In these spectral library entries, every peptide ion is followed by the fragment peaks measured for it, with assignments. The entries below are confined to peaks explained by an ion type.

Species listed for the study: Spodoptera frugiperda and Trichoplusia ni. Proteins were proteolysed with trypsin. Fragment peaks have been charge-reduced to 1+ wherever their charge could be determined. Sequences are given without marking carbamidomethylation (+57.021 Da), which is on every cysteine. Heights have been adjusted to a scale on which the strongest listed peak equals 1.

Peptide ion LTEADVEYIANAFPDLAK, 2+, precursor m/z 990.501
136.075 | 0.23 [imm(Y)]
187.144 | 0.16 [a2]
197.128 | 0.16 [b2-H2O]
213.087 | 0.16 [internal PD]
231.097 | 0.13 [internal TE]
326.170 | 0.40 [b3-H2O]
344.183 | 0.13 [b3]
512.239 | 0.11 [b5-H2O]
530.245 | 0.16 [b5]
543.316 | 1.00 [y5]
690.386 | 0.19 [y6]
875.465 | 0.12 [y8]
946.502 | 0.66 [y9]
1059.587 | 0.41 [y10]
1222.662 | 0.23 [y11]
1351.697 | 0.19 [y12]
1450.753 | 0.16 [y13]
Posterior probability: 99%

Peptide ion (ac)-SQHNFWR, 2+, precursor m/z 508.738
120.081 | 0.33 [imm(F)]
130.050 | 0.02 [b1]
158.092 | 0.02 [y1-NH3]
159.092 | 0.03 [imm(W)]
175.120 | 0.16 [y1]
240.098 | 0.08 [b2-H2O]
252.111 | 0.02 [internal HN]
344.172 | 0.03 [y2-NH3]
361.199 | 0.12 [y2]
367.175 | 0.03 [a3]
371.674 | 0.02 [y5-NH3²⁺]
395.169 | 0.04 [b3]
499.735 | 0.08 [prec-H2O²⁺]
622.310 | 0.72 [y4]
742.348 | 0.03 [y5-NH3]
759.370 | 1.00 [y5]
870.407 | 0.23 [y6-NH3]
1016.471 | 0.64 [prec]
Posterior probability: 95%